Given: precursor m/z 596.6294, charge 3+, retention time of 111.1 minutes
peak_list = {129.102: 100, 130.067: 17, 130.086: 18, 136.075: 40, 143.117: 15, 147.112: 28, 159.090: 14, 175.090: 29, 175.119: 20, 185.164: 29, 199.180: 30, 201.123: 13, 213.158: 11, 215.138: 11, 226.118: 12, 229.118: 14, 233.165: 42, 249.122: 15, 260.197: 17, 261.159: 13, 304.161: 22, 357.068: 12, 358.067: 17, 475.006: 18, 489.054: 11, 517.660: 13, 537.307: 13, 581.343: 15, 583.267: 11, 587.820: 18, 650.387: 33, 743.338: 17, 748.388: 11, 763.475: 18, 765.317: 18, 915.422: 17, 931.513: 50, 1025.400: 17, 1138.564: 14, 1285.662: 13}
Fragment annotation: 129.102 (y1-H2O), 130.086 (y1-NH3), 136.075 (imm(Y)), 147.112 (y1), 175.090 (a2), 260.197 (y2), 537.307 (y4), 650.387 (y5), 763.475 (y6), 765.317 (b7), 1025.400 (b9), 1138.564 (y9), 1285.662 (y10)
Likeliest peptide: MAGDKFDMEILNYIK, probability 0.99
PTMs: none; Elemental formula: C80H126N18O24S2; Calculated mass: 1786.8634 Da; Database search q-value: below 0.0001; From protein: Cell shape-determining protein MreB (mreB, A0ABN3ZDS0); Measured neutral mass: 1786.866 Da

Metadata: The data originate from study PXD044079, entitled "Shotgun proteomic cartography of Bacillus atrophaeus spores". The sample was prepared from Bacillus atrophaeus ATCC 9372. Proteolytic enzyme: trypsin. Instrument: Q Exactive HF.